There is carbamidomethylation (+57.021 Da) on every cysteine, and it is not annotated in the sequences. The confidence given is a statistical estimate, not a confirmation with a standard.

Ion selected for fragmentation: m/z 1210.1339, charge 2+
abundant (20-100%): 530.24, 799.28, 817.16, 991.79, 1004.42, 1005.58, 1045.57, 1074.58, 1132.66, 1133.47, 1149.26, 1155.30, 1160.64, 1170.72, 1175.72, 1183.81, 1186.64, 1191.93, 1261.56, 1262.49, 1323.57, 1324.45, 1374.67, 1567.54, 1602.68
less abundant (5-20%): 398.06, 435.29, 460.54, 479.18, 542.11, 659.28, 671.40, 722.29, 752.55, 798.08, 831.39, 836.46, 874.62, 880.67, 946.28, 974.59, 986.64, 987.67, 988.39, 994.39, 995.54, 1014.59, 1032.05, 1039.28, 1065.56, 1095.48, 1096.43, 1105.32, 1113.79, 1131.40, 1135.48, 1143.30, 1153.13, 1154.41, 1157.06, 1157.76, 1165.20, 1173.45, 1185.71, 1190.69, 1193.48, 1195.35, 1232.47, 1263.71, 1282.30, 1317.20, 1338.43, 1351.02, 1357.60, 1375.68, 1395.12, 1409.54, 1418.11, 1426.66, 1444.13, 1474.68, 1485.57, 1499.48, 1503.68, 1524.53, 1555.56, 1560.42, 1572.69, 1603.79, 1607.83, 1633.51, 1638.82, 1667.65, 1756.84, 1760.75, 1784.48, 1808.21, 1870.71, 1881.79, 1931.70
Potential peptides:
1. [Acetyl]-ATLAMESAEVIEKPVFFPEIR - 90%
Modifications: acetylation on the N-terminus; Precursor mass error: +1.1 ppm; Intensity explained: 32%; Bond coverage: 8 of 20; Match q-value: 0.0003; Protein: Uncharacterized protein (KP509_35G007700, A0A8T2QE97); Species: Ceratopteris richardii; Neutral mass: 2418.253 Da
Annotated peaks: {"b(5)": 530.24, "b(6)": 659.28, "b(8)-H2O": 799.28, "b(8)": 817.16, "b(9)": 946.28, "y(8)": 1004.42, "y(8) M+1": 1005.58, "b(10)": 1045.57, "y(9)": 1132.66, "y(10)": 1261.56, "y(10) M+1": 1262.49, "y(11)-NH3": 1357.60, "y(11)": 1374.67, "y(11) M+1": 1375.68, "y(13)": 1602.68, "y(13) M+1": 1603.79, "y(15)": 1760.75}

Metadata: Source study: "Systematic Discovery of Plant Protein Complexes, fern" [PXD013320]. Organism of origin: Ceratopteris richardii. Digest: trypsin. Spectrometer: Orbitrap Fusion. Fragment masses are of low resolution, good to about 0.5 m/z.